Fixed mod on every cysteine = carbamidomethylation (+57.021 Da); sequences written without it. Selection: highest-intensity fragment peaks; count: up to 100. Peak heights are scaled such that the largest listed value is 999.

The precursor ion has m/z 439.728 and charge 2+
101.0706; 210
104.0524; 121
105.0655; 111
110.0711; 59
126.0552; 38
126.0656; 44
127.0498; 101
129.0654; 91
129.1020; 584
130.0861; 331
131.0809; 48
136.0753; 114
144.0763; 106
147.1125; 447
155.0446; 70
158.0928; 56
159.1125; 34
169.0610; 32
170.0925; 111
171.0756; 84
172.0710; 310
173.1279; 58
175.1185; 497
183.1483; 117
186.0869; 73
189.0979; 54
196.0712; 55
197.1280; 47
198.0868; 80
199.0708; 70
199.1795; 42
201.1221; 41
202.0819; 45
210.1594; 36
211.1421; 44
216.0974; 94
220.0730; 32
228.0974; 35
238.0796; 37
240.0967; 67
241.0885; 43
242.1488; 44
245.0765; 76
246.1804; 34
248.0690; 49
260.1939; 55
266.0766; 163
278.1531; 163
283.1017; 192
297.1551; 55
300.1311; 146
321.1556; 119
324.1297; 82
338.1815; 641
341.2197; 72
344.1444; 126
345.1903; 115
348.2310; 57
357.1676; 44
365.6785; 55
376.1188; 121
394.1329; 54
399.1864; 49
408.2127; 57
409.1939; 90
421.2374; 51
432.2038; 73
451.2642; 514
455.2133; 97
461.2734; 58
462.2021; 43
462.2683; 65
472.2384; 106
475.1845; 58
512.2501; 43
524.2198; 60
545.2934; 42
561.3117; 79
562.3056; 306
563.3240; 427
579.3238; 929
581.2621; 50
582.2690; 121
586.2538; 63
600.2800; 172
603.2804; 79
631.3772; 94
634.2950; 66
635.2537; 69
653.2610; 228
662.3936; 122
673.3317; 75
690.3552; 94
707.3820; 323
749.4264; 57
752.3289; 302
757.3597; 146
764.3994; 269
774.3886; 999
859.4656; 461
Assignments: 175.1185: y1, 338.1815: y2, 451.2642: y3, 579.3238: y4, 707.3820: y5, 764.3994: y6, 172.0710: b2, 300.1311: b3, 158.0928: y1-NH3, 321.1556: y2-NH3, 561.3117: y4-H2O, 690.3552: y5-NH3, 155.0446: b2-NH3, 283.1017: b3-NH3, 144.0763: a2, 101.0706: Imm-Q, 136.0753: Imm-Y
Sequences that fit:
1. NGQQLYR | firm
Mods: none; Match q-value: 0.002

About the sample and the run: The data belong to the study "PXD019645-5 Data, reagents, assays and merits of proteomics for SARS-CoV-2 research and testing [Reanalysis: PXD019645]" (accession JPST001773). The digesting enzyme was trypsin. Data were collected on Orbitrap Fusion Lumos.